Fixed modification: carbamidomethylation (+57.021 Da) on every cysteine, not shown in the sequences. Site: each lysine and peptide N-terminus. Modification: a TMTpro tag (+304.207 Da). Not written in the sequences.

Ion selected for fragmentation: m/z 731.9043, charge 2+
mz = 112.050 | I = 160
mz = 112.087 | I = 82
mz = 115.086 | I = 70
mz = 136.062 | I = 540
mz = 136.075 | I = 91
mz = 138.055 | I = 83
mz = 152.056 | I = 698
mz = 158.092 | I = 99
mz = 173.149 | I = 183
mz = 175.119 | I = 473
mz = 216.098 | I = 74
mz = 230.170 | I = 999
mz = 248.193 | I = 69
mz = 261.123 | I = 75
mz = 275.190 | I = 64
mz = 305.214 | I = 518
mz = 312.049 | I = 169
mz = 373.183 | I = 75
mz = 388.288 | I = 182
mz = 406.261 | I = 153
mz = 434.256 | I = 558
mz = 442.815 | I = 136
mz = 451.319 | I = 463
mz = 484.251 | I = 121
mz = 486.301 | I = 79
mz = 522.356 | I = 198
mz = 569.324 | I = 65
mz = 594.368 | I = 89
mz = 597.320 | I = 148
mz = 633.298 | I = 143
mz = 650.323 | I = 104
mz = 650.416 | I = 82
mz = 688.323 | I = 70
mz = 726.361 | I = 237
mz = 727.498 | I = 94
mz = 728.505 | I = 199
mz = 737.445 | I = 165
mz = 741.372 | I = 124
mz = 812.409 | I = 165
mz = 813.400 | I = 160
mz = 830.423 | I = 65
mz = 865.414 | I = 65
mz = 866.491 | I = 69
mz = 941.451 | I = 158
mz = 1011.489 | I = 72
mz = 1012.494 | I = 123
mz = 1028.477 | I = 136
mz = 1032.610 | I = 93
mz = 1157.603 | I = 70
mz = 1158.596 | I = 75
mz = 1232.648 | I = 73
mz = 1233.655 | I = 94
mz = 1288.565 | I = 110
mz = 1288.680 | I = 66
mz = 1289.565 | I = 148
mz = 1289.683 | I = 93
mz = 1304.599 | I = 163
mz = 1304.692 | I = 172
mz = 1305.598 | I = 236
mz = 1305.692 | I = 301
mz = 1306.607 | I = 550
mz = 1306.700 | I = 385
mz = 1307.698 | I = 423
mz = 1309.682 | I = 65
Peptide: EYESQAK
Estimated confidence: 0.99
Lower-ranked matches: none
Matched intensity: 26%
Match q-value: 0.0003
Protein match: Heterogeneous nuclear ribonucleoprotein L-like (HNRNPLL, Q8WVV9)
Precursor neutral mass: 1461.794 Da
Assigned peaks:
| m/z | ion |
|---|---|
| 434.256 | b1 |
| 305.214 | cleaved tag |
| 451.319 | y1 |
| 726.361 | b3 |
| 522.356 | y2 |
| 737.445 | y4 |
| 813.400 | b4 |
| 941.451 | b5 |
| 406.261 | a1 |
| 597.320 | b2 |
| 1012.494 | b6 |
| 136.075 | imm Y |
| 650.416 | y3 |
| 866.491 | y5 |
| 569.324 | a2 |

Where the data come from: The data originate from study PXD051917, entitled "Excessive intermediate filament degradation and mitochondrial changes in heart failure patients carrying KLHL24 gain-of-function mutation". Taxonomy: Homo sapiens. Proteolytic enzyme: trypsin. Note that the data were acquired on Orbitrap Exploris 480 with HCD fragmentation.